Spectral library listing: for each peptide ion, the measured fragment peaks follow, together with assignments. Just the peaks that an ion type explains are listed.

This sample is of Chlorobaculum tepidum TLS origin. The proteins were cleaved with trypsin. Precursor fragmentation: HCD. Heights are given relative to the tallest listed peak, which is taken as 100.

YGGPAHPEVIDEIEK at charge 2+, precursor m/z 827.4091
221.092 10 b2
227.103 24 internal-PE
245.075 11 internal-DE
258.145 73 y2-H2O
276.155 42 y2
326.171 38 internal-PEV
389.240 11 y3
457.229 9 internal-EVID
500.272 13 y4-H2O
518.280 14 y4
554.282 25 internal-PEVID
555.267 81 a6
568.769 13 b11(2+)
583.262 95 b6
633.303 19 y5
680.312 12 b7
683.324 23 internal-PEVIDE
809.358 19 b8
880.434 18 a9
908.427 32 b9
1021.509 32 b10
1071.554 100 y9
1136.536 53 b11
1208.618 19 y10
1265.578 81 b12
1378.661 20 b13
1507.697 14 b14
How sure: 99%

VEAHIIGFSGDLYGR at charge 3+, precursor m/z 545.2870
201.123 53 a2
229.118 23 b2
232.140 45 y2
260.087 20 internal-SGD
272.160 13 a3
286.139 13 internal-GDL
322.187 13 internal-AHI
338.145 18 internal-EAH
378.177 16 y3-NH3
395.203 90 y3
409.219 28 a4
437.213 63 b4
508.287 100 y4
522.303 22 a5
550.298 52 b5
623.314 43 y5
663.380 14 b6
680.335 79 y6
720.403 50 b7
767.367 81 y7
867.471 12 b8
971.455 27 y9
1084.541 14 y10
1126.553 16 b11
How sure: 90%

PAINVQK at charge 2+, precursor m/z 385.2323
257.161 66 y2-H2O
258.145 97 y2-NH3
275.171 62 y2
282.181 67 b3
299.171 94 internal-AIN
327.202 33 internal-INV
342.177 16 internal-NVQ
368.229 95 a4
374.240 36 y3
396.224 100 b4
398.240 29 internal-AINV
467.298 18 a5
471.256 16 y4-NH3
488.283 49 y4
495.292 35 b5
601.366 43 y5
655.378 15 y6-NH3
672.403 94 y6
How sure: 99%

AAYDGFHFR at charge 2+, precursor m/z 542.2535
207.113 19 internal-AY-CO
235.107 6 internal-AY
251.102 9 internal-YD-CO
279.098 16 internal-YD
285.135 7 internal-FH
322.187 19 y2
332.172 17 y5(2+)
336.119 11 internal-YDG
389.685 17 y6(2+)
442.220 6 y3-NH3
459.245 23 y3
462.211 7 y7-H2O(2+)
471.217 24 y7(2+)
506.735 9 y8(2+)
606.317 8 y4
646.308 6 y5-NH3
663.337 98 y5
761.336 9 y6-NH3
778.363 100 y6
941.428 64 y7
1012.471 9 y8
How sure: 99%